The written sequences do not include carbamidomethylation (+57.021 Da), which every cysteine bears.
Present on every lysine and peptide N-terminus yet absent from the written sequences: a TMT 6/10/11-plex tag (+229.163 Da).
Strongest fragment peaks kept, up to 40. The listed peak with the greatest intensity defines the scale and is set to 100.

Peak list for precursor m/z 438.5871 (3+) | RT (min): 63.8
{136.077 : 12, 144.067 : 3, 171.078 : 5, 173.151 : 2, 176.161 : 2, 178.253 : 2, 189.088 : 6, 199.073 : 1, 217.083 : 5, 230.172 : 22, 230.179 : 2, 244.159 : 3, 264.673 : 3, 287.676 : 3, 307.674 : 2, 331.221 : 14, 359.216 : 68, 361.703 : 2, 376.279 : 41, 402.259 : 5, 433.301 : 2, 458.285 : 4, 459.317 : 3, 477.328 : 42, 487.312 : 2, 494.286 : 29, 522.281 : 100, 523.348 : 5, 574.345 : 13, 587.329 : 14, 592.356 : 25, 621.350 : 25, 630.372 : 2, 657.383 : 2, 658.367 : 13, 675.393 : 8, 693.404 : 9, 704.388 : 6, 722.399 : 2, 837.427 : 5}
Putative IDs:
1) EYVTDTK (confident, 99%)
Calculated monoisotopic mass: 1312.7280 Da; Precursor error: +8.7 ppm; Explained intensity: 86%; Cleavages seen: 6 of 6; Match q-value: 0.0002; Protein's organism: Desulfitobacterium hafniense; Residues the ladder does not order: none
Ion assignments:
b2	522.281
b1	359.216
y2	477.328
y1	376.279
a2	494.286
b3	621.350
y3	592.356
tag ion	230.172
a1	331.221
y3-H2O	574.345
imm Y	136.077
y4	693.404
y4-H2O	675.393
b4-H2O	704.388
int. TD-CO	189.088
int. TD	217.083
b5	837.427
y2-H2O	459.317
y3-H2O++	287.676
b4	722.399
int. TD-H2O	199.073

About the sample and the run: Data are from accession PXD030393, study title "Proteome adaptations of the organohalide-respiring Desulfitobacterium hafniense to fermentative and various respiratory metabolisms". The sample was prepared from Desulfitobacterium hafniense DCB-2. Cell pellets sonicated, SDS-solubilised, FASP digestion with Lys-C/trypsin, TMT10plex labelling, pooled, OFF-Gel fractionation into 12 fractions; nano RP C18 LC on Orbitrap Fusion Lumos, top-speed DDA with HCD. Experimental condition: strain: DCB-2; material: cells; extract: OFF-Gel peptide fraction; fraction: 01. Proteins were digested with trypsin. Acquired on Orbitrap Fusion Lumos with HCD.